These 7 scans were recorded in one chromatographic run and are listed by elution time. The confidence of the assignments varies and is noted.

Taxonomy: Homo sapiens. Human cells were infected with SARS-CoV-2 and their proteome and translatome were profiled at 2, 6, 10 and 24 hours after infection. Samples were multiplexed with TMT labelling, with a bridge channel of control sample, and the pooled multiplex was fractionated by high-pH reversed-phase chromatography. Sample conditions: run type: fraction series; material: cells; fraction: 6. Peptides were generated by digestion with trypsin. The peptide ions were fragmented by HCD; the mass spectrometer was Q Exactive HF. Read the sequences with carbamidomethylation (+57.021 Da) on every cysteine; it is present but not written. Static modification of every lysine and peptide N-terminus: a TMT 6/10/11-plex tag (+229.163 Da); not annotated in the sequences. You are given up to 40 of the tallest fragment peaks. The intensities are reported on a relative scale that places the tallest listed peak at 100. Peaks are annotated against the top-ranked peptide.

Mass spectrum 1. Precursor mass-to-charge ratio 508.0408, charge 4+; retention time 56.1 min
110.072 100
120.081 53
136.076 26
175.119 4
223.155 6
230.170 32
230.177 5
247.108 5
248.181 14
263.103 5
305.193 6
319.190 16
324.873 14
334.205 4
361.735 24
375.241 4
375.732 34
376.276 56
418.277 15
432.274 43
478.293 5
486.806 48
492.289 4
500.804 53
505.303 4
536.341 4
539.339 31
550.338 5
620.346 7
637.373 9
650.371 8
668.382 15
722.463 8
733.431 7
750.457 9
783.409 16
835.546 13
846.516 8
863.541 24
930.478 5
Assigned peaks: 376.276 y(1)+ +K, 539.339 y(2)+ +Y, 668.382 y(3)+ +E, 783.409 y(4)+ +D, 930.478 y(5)+ +F, 637.373 b(3)+ +RNH, 319.190 b(3)++, 750.457 b(4)+ +L, 375.732 b(4)++, 863.541 b(5)+ +L, 432.274 b(5)++, 500.804 b(6)++ +H, 334.205 b(6)+++, 550.338 b(7)++ +V, 650.371 y(3)-H2O+, 620.346 b(3)-NH3+, 733.431 b(4)-NH3+, 846.516 b(5)-NH3+, 492.289 b(6)-NH3++, 722.463 a(4)+, 835.546 a(5)+, 263.103 FD internal, 110.072 H immonium, 120.081 F immonium, 136.076 Y immonium, 230.170 intact tag
Candidate peptides:
#1 RNHLLHVFDEYK: 99%

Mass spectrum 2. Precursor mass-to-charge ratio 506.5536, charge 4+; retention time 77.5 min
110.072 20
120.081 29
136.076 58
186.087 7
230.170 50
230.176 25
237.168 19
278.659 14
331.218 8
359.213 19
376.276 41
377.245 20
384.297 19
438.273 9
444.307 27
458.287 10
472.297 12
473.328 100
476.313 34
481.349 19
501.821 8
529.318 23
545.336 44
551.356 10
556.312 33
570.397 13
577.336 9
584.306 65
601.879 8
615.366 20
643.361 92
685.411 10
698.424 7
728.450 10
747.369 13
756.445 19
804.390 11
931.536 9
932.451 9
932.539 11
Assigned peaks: 376.276 y(1)+ +K, 577.336 y(6)++, 359.213 b(1)+ +E, 472.297 b(2)+ +I, 529.318 b(3)+ +G, 643.361 b(4)+ +N, 756.445 b(5)+ +I, 545.336 y(6)-CH4SO++, 331.218 a(1)+, 615.366 a(4)+, 728.450 a(5)+, 230.170 intact tag
Candidate peptides:
#1 EIGNIISDAM(+15.99)KK as its M+1 isotope: 99%

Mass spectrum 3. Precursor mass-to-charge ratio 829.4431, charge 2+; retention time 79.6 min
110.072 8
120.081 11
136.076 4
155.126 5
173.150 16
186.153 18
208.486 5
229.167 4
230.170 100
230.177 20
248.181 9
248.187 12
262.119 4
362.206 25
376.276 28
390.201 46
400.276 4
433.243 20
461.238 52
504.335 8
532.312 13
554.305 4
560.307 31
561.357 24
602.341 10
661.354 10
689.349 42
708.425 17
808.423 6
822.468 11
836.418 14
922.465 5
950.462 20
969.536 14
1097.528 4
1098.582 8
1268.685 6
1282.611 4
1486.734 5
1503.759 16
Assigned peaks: 376.276 y(1)+ +K, 504.335 y(2)+ +Q, 561.357 y(3)+ +G, 708.425 y(4)+ +F, 822.468 y(5)+ +N, 969.536 y(6)+ +F, 1098.582 y(7)+ +E, 1268.685 y(9)+ +AV, 390.201 b(1)+ +C, 461.238 b(2)+ +A, 560.307 b(3)+ +V, 689.349 b(4)+ +E, 836.418 b(5)+ +F, 950.462 b(6)+ +N, 1097.528 b(7)+ +F, 1282.611 b(9)+ +GQ, 362.206 a(1)+, 433.243 a(2)+, 532.312 a(3)+, 661.354 a(4)+, 808.423 a(5)+, 922.465 a(6)+, 262.119 FN internal, 120.081 F immonium, 230.170 intact tag
Candidate peptides:
#1 CAVEFNFGQK: 99%

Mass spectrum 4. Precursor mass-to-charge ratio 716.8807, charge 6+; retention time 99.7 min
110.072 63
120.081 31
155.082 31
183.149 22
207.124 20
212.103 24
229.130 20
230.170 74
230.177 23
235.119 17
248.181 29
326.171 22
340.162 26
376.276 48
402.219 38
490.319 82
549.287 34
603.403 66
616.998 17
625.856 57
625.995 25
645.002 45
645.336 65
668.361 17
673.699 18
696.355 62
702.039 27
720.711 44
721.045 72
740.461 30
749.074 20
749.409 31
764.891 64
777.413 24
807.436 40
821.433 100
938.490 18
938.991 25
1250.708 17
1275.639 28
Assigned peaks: 376.276 y(1)+ +K, 490.319 y(2)+ +N, 603.403 y(3)+ +L, 740.461 y(4)+ +H, 1250.708 y(9)+, 625.856 y(9)++, 402.219 b(2)+ +GD, 549.287 b(3)+ +F, 696.355 b(4)+ +F, 764.891 b(11)++, 821.433 b(12)++ +L, 938.490 b(14)++ +PH, 625.995 b(14)+++, 645.002 b(15)+++ +G, 720.711 b(18)+++ +LGG, 777.413 b(20)+++ +IG, 668.361 a(4)+, 155.082 GP internal, 207.124 PH-CO internal, 212.103 GPG internal, 235.119 PH internal, 326.171 PID internal, 340.162 PGGQ internal, 110.072 H immonium, 120.081 F immonium, 230.170 intact tag, 645.336 b(15)+++ isotope, 721.045 b(18)+++ isotope, 938.991 b(14)++ isotope
Candidate peptides:
#1 GDFFPPERPQQLPHGLGGIGM(+15.99)GLGPGGQPIDANHLNK as its M+3 isotope: 45%
#2 GDFFPPERPQQLPHGLGGIGMGLGP(+15.99)GGQPIDANHLNK as its M+3 isotope: 40%
Positional isomers that this scan does not fully resolve.

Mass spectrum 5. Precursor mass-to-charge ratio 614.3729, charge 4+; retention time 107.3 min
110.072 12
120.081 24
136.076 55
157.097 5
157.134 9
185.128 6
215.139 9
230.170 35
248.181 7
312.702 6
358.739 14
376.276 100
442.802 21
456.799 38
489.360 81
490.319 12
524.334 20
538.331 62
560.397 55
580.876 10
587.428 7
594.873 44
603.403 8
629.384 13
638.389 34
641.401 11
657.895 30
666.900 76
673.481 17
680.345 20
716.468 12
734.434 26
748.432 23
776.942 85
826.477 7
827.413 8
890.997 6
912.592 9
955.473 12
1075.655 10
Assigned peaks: 376.276 y(1)+ +K, 489.360 y(2)+ +I, 560.397 y(3)+ +A, 673.481 y(4)+ +L, 587.428 b(1)+ +K, 716.468 b(2)+ +E, 358.739 b(2)++, 912.592 b(4)+ +PV, 456.799 b(4)++, 1075.655 b(5)+ +Y, 538.331 b(5)++, 594.873 b(6)++ +L, 638.389 b(7)++ +S, 666.900 b(8)++ +G, 748.432 b(9)++ +Y, 776.942 b(10)++ +G, 826.477 b(11)++ +V, 890.997 b(12)++ +E, 629.384 b(7)-H2O++, 657.895 b(8)-H2O++, 157.097 GV internal, 157.134 LA-CO internal, 185.128 LA internal, 136.076 Y immonium, 230.170 intact tag
Candidate peptides:
#1 KEPVYLSGYGVELAIK as its M+1 isotope: 99%

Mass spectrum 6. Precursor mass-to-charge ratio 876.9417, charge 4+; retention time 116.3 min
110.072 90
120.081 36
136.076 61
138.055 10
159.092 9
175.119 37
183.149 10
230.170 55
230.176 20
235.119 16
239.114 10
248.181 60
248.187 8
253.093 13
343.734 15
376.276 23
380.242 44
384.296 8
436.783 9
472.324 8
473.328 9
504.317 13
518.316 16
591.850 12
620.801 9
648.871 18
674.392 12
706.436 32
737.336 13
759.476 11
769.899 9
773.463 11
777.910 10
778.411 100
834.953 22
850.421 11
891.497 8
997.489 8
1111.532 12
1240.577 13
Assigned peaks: 175.119 y(1)+ +R, 737.336 y(5)+, 850.421 y(6)+ +I, 997.489 y(7)+ +F, 1111.532 y(8)+ +N, 1240.577 y(9)+ +E, 759.476 b(3)+ +KGD, 380.242 b(3)++, 436.783 b(4)++ +L, 518.316 b(5)++ +Y, 591.850 b(6)++ +F, 648.871 b(7)++ +N, 778.411 b(10)++ +SGD, 834.953 b(11)++ +L, 891.497 b(12)++ +L, 769.899 b(10)-NH3++, 253.093 DH internal, 110.072 H immonium, 120.081 F immonium, 136.076 Y immonium, 230.170 intact tag
Candidate peptides:
#1 KGDLYFNSGDLLMVDHENFIYFHDR as its M+1 isotope: 99%

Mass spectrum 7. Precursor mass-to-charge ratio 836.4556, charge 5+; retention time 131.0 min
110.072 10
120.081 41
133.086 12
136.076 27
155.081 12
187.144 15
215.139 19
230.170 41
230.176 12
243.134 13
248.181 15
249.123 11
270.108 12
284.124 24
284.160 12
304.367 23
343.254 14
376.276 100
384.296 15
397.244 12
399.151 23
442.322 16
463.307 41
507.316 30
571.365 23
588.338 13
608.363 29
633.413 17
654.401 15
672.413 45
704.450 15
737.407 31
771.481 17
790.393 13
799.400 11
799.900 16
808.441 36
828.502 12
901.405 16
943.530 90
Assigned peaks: 376.276 y(1)+ +K, 507.316 y(2)+ +M, 608.363 y(3)+ +T, 737.407 y(4)+ +E, 808.441 y(5)+ +A, 343.254 b(1)+ +L, 442.322 b(2)+ +V, 571.365 b(3)+ +E, 672.413 b(4)+ +T, 771.481 b(5)+ +V, 828.502 b(6)+ +G, 943.530 b(7)+ +D, 654.401 b(4)-H2O+, 155.081 PG internal, 187.144 LT-CO internal, 215.139 LT internal, 243.134 IE internal, 270.108 GDP internal, 284.124 PGE internal, 399.151 DPGE internal, 120.081 F immonium, 230.170 intact tag
Candidate peptides:
#1 LVETVGDPGEDAQGFVIELLLTLESAIDTLAETMK as its M+2 isotope: 90%